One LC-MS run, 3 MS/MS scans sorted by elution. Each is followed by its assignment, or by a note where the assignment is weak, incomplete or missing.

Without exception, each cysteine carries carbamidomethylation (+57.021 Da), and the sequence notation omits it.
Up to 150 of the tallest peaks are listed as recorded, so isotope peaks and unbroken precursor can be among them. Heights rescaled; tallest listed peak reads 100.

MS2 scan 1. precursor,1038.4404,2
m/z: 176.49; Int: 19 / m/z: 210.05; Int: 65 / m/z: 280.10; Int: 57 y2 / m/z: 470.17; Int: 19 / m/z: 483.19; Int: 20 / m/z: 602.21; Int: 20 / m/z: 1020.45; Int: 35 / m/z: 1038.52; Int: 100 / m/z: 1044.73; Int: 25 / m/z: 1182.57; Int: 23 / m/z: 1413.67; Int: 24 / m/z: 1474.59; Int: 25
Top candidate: KTEADSTSGTTGEGATSSQM(+15.99)N (confidence 60%)

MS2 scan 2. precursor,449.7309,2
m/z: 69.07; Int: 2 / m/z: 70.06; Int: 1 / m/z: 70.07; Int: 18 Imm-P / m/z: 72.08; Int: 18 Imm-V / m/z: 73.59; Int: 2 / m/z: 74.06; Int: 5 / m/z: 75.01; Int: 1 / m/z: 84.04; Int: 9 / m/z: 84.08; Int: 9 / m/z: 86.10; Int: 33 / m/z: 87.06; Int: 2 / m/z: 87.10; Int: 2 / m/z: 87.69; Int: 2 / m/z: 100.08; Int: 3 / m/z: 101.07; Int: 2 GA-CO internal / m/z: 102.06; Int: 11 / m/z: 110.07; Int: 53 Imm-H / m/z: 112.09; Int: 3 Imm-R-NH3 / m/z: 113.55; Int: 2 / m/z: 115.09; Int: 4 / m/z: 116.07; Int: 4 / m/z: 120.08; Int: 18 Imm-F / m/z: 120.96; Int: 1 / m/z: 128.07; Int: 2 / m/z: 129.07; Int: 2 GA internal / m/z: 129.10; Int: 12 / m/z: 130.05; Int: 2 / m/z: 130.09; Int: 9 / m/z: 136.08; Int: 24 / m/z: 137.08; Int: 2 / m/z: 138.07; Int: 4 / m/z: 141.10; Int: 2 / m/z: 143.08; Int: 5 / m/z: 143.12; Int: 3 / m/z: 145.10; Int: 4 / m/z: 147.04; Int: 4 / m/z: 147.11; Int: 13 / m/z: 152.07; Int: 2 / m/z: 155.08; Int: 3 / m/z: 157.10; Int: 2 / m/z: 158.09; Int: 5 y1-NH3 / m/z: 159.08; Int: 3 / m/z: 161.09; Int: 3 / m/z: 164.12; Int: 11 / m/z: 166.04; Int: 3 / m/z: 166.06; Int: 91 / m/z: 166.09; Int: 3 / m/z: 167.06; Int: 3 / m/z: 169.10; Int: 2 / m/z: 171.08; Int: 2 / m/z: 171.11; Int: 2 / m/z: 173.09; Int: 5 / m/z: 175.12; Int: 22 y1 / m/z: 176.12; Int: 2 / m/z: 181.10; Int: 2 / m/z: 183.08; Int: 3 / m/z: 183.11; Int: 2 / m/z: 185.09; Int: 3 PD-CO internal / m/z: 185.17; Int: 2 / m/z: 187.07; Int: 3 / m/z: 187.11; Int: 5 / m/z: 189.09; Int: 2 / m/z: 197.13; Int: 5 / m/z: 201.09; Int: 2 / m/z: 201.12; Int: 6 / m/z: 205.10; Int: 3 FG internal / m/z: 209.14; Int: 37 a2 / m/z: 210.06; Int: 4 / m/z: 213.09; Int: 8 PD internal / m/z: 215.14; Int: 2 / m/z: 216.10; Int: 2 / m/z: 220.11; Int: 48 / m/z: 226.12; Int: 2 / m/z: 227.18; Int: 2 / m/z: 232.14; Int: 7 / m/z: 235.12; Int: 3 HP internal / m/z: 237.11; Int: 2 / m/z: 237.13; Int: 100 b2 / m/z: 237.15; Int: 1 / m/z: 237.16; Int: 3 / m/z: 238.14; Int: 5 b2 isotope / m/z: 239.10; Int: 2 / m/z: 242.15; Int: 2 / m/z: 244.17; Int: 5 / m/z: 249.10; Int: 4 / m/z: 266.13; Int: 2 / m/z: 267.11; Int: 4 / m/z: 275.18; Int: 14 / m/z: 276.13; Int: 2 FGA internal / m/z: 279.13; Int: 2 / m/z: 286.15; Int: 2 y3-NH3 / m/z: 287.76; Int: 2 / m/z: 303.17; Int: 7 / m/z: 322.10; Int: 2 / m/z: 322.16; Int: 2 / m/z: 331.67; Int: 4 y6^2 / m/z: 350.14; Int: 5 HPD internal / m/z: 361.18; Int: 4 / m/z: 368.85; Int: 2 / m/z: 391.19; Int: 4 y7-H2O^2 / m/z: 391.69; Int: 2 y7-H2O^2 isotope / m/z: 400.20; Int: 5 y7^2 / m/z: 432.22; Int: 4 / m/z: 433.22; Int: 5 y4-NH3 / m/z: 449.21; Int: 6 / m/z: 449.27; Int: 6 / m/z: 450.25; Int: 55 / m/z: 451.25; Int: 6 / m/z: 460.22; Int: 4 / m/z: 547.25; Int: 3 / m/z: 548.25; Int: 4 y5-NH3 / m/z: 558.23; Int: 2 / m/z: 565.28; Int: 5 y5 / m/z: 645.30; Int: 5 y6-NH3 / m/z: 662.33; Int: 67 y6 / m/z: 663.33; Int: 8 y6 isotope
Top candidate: VHPDFGAR (confidence 98%)
Chemical formula: C40H59N13O11
Protein: Peroxisomal catalase 1 (ctl-2, Q27487)
Order not shown by the fragments: D4-A7
Probably mixed in: YQHELEDAEGR, 3+, precursor 449.54. Ions: 232.14 y2, 361.18 y3, 432.22 y4, 547.25 y5, 558.23 b4

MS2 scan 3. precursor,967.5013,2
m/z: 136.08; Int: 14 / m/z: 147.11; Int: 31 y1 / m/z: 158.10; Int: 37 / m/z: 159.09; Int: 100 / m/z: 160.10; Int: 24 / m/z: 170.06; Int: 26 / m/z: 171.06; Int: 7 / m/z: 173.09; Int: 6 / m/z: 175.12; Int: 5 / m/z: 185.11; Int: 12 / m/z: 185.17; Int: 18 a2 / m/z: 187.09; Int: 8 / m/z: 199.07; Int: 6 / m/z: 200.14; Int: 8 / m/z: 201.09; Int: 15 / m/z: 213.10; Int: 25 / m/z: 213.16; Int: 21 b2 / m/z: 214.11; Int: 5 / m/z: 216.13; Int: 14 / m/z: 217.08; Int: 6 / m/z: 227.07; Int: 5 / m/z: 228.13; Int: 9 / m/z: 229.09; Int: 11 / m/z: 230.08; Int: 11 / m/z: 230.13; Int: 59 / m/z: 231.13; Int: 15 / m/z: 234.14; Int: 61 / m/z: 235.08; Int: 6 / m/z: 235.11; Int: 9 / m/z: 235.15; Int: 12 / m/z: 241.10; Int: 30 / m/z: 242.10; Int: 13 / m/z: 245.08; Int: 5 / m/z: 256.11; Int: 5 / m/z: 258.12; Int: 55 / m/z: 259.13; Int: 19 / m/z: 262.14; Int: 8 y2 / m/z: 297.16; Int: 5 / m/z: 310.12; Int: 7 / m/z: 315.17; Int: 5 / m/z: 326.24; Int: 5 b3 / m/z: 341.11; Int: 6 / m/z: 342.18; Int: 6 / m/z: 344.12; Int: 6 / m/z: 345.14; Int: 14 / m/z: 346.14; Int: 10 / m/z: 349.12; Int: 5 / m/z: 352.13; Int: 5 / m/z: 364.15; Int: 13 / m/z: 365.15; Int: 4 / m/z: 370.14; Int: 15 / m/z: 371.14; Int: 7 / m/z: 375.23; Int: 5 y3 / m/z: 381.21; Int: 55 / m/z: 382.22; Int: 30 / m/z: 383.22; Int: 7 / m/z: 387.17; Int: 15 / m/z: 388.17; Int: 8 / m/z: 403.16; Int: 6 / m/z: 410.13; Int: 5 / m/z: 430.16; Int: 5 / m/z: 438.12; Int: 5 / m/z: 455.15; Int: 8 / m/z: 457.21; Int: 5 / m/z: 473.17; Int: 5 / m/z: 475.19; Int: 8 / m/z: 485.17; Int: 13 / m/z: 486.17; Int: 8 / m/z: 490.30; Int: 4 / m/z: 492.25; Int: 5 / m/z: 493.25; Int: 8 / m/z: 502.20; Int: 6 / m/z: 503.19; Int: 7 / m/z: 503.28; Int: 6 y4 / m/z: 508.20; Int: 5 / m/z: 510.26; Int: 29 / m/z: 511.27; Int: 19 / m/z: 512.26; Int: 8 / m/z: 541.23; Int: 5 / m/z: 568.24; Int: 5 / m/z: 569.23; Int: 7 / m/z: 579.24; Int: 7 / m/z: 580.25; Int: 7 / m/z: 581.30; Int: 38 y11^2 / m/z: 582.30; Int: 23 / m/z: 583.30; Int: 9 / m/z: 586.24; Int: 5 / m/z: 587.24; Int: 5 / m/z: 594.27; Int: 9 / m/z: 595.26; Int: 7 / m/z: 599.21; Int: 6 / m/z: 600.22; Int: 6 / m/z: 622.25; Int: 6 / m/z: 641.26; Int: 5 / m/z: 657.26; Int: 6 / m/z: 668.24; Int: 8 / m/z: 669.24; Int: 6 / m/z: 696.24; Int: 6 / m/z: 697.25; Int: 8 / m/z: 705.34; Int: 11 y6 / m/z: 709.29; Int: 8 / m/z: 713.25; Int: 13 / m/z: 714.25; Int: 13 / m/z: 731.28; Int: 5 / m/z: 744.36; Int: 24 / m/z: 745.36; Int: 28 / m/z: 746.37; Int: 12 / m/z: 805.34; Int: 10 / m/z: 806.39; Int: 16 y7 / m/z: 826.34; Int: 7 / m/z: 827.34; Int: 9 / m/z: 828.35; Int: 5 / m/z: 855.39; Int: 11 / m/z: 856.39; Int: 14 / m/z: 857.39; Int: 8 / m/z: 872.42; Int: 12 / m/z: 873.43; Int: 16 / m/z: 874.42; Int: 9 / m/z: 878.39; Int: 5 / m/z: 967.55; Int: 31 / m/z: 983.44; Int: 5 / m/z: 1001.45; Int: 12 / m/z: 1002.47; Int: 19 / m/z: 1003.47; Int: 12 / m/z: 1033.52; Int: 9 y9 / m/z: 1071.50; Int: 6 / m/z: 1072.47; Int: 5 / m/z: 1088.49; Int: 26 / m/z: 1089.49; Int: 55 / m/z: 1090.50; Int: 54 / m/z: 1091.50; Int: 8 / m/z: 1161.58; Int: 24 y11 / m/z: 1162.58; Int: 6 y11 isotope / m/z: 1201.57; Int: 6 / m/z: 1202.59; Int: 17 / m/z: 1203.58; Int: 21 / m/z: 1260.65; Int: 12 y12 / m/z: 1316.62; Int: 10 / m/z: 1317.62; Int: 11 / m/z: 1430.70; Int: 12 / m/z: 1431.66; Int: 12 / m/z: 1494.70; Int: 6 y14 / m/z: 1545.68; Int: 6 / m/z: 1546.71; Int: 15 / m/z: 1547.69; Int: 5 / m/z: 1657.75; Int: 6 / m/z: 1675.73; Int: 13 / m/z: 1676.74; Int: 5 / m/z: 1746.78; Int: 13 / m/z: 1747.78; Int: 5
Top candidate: VILNSM(+15.99)VGANITSDQLDK (confidence 90%)
Chemical formula: C81H140N22O30S
Order not shown by the fragments: V1-I2, S5-M6, G8-A9, N10-I11, S13-D14
Probably mixed in: WAEDNNLSEQYAEFSK, 2+, precursor 965.93. Ions: 234.14 y2, 258.12 b2, 381.21 y3, 387.17 b3, 502.20 b4, 510.26 y4, 744.36 y6, 872.42 y7, 1088.49 y9

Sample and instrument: Organisms in this study: Caenorhabditis elegans and Homo sapiens. Digestion enzyme: trypsin. Instrument: Q Exactive HF (fragmentation by HCD).